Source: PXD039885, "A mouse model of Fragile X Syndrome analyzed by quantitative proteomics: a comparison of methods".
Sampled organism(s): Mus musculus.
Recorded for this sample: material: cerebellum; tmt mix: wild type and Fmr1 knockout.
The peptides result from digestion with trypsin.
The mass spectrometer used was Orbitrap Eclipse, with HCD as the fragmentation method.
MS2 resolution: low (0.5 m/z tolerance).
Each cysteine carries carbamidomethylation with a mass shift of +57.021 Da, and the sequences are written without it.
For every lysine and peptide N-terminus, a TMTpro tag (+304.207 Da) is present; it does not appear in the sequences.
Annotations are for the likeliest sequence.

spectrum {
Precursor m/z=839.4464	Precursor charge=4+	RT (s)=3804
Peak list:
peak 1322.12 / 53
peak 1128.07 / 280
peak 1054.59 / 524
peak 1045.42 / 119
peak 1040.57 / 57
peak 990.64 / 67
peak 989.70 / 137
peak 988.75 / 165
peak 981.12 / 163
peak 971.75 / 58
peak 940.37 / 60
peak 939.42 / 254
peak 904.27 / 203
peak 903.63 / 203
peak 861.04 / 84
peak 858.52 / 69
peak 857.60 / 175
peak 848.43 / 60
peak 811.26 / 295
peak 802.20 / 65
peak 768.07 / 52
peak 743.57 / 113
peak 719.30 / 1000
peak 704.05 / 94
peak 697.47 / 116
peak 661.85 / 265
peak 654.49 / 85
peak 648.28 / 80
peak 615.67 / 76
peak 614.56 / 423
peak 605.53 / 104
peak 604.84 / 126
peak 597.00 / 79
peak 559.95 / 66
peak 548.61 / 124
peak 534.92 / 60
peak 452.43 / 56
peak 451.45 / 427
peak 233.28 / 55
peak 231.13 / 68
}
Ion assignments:
m/z 451.45: y1
m/z 614.56: y2
m/z 743.57: y3
m/z 857.60: y4
m/z 988.75: y5
m/z 452.43: b1
m/z 548.61: b6(2+)
m/z 604.84: b7(2+)
m/z 661.85: b8(2+)
m/z 719.30: b9(2+)
m/z 811.26: b11(2+)
m/z 903.63: b13(2+)
m/z 939.42: b14(2+)
m/z 1128.07: b17(2+)
m/z 971.75: y5-NH3
m/z 802.20: b11-H2O(2+)
m/z 1045.42: b16-H2O(2+)
m/z 615.67: y2 M+1
m/z 858.52: y4 M+1
Peptide: FNRYPLIIDPSGQATEFIMNEYK (prob. 99%)
Modifications: only the fixed ones
Formula: C142[13C]14H238N32[15N]4O43S
Theoretical neutral mass: 3353.7615 Da
Backbone bonds with an ion: 14 of 22
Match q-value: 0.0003
Taxon: Mus musculus
Measured neutral mass: 3353.756 Da